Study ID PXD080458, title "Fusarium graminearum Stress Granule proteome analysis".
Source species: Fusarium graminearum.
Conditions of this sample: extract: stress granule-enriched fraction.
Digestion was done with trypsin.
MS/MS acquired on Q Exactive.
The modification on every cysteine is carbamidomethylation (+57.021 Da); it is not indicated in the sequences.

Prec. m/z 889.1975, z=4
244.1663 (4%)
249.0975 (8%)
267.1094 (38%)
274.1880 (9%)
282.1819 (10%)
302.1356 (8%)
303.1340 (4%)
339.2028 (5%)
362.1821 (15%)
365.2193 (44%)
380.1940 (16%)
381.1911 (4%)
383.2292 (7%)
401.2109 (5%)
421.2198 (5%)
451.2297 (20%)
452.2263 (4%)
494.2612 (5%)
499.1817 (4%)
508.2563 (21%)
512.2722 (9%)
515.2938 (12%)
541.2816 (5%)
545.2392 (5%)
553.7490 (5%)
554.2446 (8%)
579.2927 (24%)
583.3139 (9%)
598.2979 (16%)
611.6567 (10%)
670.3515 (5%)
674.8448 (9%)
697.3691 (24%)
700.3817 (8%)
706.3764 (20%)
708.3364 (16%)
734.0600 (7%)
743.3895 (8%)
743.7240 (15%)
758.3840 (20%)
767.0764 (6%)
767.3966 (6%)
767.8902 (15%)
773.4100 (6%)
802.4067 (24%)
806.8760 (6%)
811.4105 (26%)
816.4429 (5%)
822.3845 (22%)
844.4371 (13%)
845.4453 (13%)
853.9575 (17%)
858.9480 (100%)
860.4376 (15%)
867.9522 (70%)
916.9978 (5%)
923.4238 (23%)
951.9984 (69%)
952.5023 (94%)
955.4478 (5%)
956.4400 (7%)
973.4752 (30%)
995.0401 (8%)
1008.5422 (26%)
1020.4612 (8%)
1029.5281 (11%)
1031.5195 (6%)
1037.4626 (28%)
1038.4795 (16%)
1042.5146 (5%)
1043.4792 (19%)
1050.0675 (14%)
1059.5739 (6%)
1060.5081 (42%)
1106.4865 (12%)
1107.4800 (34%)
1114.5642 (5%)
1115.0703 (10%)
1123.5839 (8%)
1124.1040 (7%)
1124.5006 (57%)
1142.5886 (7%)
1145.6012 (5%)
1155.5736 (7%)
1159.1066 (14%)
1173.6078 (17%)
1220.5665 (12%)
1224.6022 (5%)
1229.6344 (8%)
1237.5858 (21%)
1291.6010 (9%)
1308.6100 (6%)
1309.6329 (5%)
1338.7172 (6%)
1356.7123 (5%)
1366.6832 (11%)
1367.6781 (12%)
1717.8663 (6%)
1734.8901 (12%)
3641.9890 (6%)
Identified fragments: y2+ at 274.1880 | y3+ at 421.2198 | y4+ at 508.2563 | y5+ at 579.2927 | y6+ at 708.3364 | y7+ at 822.3845 | y8+ at 923.4238 | y9+ at 1037.4626 | y10+ at 1124.5006 | y11+ at 1237.5858 | y12+ at 1308.6100 | b2+ at 267.1094 | b3+ at 380.1940 | b4+ at 451.2297 | b5+ at 598.2979 | b6+ at 697.3691 | b7+ at 844.4371 | b9+ at 1029.5281 | b10+ at 1142.5886 | b11+ at 1229.6344 | b12+ at 1366.6832 | b14++ at 767.8902 | b14+++ at 512.2722 | b15++ at 811.4105 | b15+++ at 541.2816 | b16+ at 1734.8901 | b16++ at 867.9522 | b18++ at 951.9984 | b19++ at 1008.5422 | b20+++ at 706.3764 | b21++ at 1123.5839 | b22++ at 1159.1066 | y5-CH4SO+ at 515.2938 | y7-CH4SO+ at 758.3840 | y9-CH4SO+ at 973.4752 | y10-CH4SO+ at 1060.5081 | y10-H2O+ at 1106.4865 | y10-NH3+ at 1107.4800 | y10-H2O++ at 553.7490 | y10-NH3++ at 554.2446 | y11-NH3+ at 1220.5665 | y12-NH3+ at 1291.6010 | b2-H2O+ at 249.0975 | b3-H2O+ at 362.1821 | b12-H2O++ at 674.8448 | b15-H2O++ at 802.4067 | b16-NH3+ at 1717.8663 | b16-H2O++ at 858.9480 | b20-H2O++ at 1050.0675 | b21-NH3++ at 1115.0703 | a7+ at 816.4429 | IPA internal at 282.1819 | TEA internal at 302.1356 | PALT internal at 383.2292 | PALTEA internal at 583.3139 | b7+ isotope at 845.4453 | b18++ isotope at 952.5023 | b12+ isotope at 1367.6781
Proposed sequence: HEIAFVFGQLSHPASIPALTEALSNTNEASM(ox)VR - 99%
Modified residues: oxidation on M31
Theoretical neutral mass: 3552.7671 Da
Precursor mass error: -1.7 ppm
Cleavages seen: 27 of 32
Observed mass: 3552.761 Da
Order not shown by the fragments: H1-E2, G8-Q9, P13-A14, P17-A18, V32-R33